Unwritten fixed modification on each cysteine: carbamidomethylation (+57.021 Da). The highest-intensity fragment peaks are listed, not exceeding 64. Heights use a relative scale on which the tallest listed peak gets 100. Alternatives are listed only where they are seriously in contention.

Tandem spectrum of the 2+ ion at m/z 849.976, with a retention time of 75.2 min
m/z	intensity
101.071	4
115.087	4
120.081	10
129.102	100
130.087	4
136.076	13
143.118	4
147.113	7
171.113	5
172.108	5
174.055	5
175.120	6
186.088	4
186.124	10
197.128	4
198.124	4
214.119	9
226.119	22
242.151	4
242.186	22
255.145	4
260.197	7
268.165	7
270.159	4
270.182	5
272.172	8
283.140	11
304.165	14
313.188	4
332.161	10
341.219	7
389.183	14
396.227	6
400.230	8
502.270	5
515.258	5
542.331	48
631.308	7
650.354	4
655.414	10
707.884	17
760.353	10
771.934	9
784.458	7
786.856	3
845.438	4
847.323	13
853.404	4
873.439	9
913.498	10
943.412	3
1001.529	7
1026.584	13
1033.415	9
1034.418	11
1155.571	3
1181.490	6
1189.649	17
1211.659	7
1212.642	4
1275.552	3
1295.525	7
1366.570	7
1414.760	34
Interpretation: [+43.0058]-LKPQYLEELPGQLK - 99%
Theoretical neutral mass: 1697.9352 Da
Intensity explained: 64%
Bond coverage: 10 of 13
Source protein: Glutathione S-transferase Mu 3 (GSTM3, P21266)
Position in protein: 127-140
Taxon: Homo sapiens
Precursor neutral mass: 1697.937 Da
Order taken from the database: P3-Q4, P10-Q12
Matched peaks: 101.071: imm Q; 129.102: a1; 130.087: y1-NH3; 136.076: imm Y; 147.113: y1; 186.088: internal GQ; 198.124: internal PQ-CO; 226.119: internal PQ; 242.151: internal QL; 242.186: y2-H2O; 260.197: y2; 268.165: b2-NH3; 283.140: internal PGQ; 389.183: internal PQY; 396.227: internal LPGQ; 502.270: internal PQYL; 542.331: y5; 631.308: internal PQYLE; 650.354: y11-H2O++; 655.414: y6; 707.884: y12++; 760.353: internal PQYLEE; 771.934: y13++; 784.458: y7; 913.498: y8; 1026.584: y9; 1189.649: y10; 1414.760: y12

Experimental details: Material from Homo sapiens was analysed. Enzyme: trypsin. Fragmentation method: HCD.